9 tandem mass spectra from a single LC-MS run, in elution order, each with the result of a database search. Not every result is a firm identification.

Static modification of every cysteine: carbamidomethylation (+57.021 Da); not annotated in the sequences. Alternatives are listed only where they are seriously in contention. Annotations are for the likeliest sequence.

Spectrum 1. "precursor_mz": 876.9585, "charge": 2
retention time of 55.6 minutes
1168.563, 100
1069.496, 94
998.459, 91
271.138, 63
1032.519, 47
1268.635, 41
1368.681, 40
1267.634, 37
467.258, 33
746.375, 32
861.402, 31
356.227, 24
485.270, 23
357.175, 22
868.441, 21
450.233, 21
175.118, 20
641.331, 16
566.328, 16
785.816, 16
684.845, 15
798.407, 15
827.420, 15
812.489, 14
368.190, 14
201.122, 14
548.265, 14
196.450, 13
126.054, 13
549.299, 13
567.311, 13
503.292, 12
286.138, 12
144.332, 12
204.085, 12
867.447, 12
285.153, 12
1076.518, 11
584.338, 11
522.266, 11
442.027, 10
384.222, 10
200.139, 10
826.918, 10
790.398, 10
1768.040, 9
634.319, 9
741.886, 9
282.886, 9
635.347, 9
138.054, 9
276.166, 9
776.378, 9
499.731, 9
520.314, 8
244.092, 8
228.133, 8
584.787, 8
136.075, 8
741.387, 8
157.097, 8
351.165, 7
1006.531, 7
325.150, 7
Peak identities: no ion series assigned
Leading candidate: unknown

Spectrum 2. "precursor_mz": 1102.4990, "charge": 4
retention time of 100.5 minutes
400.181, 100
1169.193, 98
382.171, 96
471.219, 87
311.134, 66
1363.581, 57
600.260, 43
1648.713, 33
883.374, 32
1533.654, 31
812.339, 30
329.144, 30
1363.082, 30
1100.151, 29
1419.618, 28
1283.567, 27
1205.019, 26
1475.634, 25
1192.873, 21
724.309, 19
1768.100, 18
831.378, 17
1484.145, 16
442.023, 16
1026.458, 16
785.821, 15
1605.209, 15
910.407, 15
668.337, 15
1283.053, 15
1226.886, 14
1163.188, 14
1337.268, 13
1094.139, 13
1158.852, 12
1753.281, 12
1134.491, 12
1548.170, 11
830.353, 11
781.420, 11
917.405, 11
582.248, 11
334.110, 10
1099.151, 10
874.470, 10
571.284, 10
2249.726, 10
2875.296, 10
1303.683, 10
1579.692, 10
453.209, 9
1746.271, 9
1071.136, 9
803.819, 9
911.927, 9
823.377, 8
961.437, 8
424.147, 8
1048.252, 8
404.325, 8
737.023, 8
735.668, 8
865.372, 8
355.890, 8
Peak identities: no ion series assigned
Leading candidate: no peptide assigned

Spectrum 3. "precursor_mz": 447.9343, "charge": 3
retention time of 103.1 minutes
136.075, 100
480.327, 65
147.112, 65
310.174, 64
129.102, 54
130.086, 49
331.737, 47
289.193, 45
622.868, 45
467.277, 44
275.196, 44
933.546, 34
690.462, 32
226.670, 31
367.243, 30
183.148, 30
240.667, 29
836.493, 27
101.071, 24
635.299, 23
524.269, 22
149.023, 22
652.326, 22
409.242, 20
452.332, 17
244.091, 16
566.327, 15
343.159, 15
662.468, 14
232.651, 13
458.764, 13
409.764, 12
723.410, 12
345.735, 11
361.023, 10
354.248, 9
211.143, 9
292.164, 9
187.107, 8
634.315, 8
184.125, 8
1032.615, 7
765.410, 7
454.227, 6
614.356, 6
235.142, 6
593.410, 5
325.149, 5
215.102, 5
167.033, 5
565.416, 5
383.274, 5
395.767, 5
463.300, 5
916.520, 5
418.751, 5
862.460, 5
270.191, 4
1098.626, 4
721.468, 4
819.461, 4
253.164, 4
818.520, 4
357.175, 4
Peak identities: no ion series assigned
Leading candidate: unassigned

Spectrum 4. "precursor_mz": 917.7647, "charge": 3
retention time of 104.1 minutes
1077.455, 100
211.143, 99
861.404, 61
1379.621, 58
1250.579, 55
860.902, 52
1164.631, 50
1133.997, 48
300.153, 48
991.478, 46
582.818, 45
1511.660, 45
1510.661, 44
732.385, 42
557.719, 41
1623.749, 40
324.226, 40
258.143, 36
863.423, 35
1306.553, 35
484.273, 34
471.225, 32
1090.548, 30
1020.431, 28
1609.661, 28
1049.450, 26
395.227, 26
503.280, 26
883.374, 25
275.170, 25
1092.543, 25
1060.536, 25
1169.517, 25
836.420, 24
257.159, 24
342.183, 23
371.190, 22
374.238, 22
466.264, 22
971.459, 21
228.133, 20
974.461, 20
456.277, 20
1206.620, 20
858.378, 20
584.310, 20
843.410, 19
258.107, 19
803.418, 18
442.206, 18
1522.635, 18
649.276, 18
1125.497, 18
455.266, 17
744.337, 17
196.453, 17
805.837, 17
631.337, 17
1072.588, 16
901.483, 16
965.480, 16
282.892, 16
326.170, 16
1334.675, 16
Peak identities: no ion series assigned
Leading candidate: unassigned

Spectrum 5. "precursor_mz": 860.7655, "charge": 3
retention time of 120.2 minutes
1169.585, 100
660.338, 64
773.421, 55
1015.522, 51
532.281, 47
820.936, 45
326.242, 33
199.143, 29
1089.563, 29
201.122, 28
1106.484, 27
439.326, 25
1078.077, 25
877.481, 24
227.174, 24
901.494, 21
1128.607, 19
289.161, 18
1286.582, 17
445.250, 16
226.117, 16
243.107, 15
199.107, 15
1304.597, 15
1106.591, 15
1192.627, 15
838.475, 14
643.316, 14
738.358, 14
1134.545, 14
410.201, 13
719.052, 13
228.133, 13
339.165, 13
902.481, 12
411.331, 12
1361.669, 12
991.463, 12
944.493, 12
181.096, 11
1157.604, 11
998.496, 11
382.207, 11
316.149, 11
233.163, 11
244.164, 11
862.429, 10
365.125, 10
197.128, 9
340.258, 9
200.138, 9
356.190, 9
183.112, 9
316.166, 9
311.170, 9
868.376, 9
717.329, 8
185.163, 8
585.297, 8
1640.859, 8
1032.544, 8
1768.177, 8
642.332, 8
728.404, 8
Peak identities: no ion series assigned
Leading candidate: not identified

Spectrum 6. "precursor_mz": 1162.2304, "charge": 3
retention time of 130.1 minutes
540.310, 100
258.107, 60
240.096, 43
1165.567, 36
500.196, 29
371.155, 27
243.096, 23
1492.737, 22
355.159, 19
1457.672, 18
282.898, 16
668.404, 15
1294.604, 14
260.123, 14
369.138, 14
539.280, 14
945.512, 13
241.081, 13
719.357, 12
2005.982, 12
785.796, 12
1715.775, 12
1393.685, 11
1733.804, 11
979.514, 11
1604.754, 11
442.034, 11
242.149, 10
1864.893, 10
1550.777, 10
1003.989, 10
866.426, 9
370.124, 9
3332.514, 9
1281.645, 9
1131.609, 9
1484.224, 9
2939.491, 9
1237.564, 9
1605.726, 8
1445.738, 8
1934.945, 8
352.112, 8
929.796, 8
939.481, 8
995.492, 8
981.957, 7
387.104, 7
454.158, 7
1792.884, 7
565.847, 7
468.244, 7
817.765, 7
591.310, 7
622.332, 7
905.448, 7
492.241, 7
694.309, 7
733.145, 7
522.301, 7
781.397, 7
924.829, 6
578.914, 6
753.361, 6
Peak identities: no ion series assigned
Leading candidate: no reliable match

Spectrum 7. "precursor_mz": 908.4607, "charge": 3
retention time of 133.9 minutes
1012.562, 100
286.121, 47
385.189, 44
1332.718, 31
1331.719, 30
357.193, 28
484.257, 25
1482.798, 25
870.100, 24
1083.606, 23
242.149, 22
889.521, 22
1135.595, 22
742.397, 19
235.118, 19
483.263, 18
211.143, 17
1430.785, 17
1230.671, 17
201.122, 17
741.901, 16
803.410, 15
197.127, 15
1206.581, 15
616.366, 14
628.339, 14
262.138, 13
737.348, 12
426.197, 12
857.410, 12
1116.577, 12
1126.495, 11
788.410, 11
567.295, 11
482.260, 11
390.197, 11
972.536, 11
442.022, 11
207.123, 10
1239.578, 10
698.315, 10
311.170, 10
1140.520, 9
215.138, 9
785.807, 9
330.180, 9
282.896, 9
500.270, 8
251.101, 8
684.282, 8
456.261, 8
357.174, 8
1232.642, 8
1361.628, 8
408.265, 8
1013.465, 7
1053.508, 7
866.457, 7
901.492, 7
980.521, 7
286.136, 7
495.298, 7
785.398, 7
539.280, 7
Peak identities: no ion series assigned
Leading candidate: unknown

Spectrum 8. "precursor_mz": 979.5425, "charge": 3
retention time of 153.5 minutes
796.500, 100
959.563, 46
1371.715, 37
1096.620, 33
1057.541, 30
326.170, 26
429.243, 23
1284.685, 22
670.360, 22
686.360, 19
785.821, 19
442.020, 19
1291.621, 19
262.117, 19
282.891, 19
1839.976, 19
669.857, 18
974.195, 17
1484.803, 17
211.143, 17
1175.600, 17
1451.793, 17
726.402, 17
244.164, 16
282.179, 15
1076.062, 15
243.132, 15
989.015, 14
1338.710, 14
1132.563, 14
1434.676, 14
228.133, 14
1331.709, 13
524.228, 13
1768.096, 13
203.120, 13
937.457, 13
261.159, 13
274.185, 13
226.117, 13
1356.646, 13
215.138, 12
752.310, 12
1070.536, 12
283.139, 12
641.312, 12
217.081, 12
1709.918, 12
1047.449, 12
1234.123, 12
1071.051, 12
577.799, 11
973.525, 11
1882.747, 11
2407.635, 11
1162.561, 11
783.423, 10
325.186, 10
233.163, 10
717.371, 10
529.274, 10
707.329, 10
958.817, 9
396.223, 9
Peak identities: no ion series assigned
Leading candidate: no peptide assigned

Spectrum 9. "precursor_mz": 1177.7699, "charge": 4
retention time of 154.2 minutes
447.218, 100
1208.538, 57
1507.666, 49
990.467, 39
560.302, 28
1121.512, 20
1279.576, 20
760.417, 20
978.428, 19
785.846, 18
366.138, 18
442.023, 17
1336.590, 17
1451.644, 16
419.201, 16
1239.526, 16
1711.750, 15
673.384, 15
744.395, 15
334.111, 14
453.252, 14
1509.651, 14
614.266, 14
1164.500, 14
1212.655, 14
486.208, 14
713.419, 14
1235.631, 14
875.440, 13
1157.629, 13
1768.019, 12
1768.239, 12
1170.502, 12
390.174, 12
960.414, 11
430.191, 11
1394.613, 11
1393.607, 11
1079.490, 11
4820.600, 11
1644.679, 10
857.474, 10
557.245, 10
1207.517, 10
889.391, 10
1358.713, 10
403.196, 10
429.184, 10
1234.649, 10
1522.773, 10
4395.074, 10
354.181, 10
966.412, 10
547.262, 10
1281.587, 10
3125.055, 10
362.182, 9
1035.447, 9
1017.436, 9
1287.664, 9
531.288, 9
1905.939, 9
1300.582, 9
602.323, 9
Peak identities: no ion series assigned
Leading candidate: not identified

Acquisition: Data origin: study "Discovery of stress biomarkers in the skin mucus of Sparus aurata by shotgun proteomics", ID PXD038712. Sample species: Sparus aurata. Sample details: material: skin mucus; treatment: hypoxia. Enzyme: trypsin. Instrument: Q Exactive.